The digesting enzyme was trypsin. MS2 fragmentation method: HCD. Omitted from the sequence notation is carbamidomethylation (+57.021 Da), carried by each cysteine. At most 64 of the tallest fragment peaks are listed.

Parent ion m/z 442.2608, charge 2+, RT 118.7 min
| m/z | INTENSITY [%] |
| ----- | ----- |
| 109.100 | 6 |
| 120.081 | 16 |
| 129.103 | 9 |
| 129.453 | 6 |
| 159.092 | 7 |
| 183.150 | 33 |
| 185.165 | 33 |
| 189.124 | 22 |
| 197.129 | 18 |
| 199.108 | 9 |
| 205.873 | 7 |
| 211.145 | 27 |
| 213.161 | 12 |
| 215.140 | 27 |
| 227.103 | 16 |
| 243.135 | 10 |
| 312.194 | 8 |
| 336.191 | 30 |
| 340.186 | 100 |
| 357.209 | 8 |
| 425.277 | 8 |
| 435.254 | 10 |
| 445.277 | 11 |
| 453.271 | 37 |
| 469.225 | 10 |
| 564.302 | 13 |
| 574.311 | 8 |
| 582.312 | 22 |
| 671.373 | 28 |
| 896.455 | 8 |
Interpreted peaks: 189.124 y_2 +VA, 243.135 b_2 +EL, 340.186 b_3 +P, 453.271 b_4 +I, 582.312 b_5 +E, 435.254 b_4-H2O, 564.302 b_5-H2O, 215.140 a_2, 312.194 a_3, 425.277 a_4, 183.150 internal-LP-CO, 185.165 internal-IV-CO, 211.145 internal-LP, 213.161 internal-IV
Best match: ELPIEIVA [highly likely]
Modifications: none
Mass error: +0.9 ppm
Share of listed intensity explained: 65%
Observed mass: 882.507 Da
Residues the ladder does not order: E1-L2, V7-A8